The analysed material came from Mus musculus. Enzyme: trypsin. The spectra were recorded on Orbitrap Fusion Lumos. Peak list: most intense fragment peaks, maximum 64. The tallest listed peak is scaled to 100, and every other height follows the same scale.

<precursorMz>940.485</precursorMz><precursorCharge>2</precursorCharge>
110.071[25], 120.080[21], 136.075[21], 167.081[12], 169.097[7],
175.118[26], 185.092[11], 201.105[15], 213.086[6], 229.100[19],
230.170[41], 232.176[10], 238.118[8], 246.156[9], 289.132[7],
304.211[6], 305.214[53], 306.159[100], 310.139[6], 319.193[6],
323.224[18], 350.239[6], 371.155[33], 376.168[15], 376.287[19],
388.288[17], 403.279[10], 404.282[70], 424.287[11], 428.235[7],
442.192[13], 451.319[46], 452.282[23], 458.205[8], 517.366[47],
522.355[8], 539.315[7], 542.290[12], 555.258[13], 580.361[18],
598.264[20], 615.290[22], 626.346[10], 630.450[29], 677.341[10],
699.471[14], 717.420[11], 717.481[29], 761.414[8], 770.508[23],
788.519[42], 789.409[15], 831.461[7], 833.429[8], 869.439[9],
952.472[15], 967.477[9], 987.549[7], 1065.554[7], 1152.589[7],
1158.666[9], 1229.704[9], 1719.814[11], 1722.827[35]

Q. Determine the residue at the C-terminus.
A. Arginine [R].

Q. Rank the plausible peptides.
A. [+304.2071]-FSSYYLSLPPDMR
Confidence: 99%
Alternative assignments: nothing close

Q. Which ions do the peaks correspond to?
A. 120.08 imm. F | 136.08 imm. Y | 175.12 y1 | 289.13 y2-NH3 | 305.21 intact tag | 306.16 y2 | 310.14 internal PPD | 424.29 a1 | 452.28 b1 | 539.32 b2 | 598.26 y5-NH3 | 615.29 y5 | 626.35 b3 | 761.41 a4 | 789.41 b4 | 952.47 b5 | 1065.55 b6 | 1152.59 b7

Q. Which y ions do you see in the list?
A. y1, y2 and y5.

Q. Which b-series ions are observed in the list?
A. b1, b2, b3, b4, b5, b6 and b7.

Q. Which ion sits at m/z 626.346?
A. The peak at m/z 626.346 comes from b3, that is, the first 3 residues (FSS), charge 1+.